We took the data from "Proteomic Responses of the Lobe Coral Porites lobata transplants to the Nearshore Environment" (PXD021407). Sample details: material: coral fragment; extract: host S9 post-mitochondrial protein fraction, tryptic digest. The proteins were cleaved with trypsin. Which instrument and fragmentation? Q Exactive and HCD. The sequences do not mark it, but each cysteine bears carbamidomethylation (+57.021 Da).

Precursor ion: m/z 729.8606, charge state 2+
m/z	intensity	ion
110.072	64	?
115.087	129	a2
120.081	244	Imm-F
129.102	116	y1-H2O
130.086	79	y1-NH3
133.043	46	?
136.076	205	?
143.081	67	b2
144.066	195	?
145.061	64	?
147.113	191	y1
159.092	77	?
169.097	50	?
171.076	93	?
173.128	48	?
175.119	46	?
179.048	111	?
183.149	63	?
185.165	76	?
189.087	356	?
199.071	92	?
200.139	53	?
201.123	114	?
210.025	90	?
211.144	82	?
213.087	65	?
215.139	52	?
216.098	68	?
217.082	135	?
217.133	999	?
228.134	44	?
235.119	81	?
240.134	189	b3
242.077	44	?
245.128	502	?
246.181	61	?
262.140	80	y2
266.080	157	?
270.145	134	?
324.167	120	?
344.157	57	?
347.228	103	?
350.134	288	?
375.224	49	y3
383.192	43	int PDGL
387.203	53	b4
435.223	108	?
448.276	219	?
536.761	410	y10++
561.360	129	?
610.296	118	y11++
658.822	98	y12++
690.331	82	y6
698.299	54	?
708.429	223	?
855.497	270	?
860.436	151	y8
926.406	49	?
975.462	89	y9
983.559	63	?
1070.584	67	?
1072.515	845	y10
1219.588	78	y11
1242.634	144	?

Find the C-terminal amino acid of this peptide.
Lysine, symbol K.

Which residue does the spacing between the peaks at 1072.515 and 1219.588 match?
The spacing comes out at 147.073. That corresponds to phenylalanine (F), residue mass 147.068.

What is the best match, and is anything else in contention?
#1 AAPFPDGLAEDIDK 0.99

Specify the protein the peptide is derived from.
Tr-type G domain-containing protein (PLOB_00020036, A0ABN8RKH9), residues 576 to 589.

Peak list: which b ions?
b2, b3 and b4.

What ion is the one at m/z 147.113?
Ion: y1. m/z: 147.113. Corresponds to the last residue (K), charge 1+.

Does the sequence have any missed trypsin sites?
None.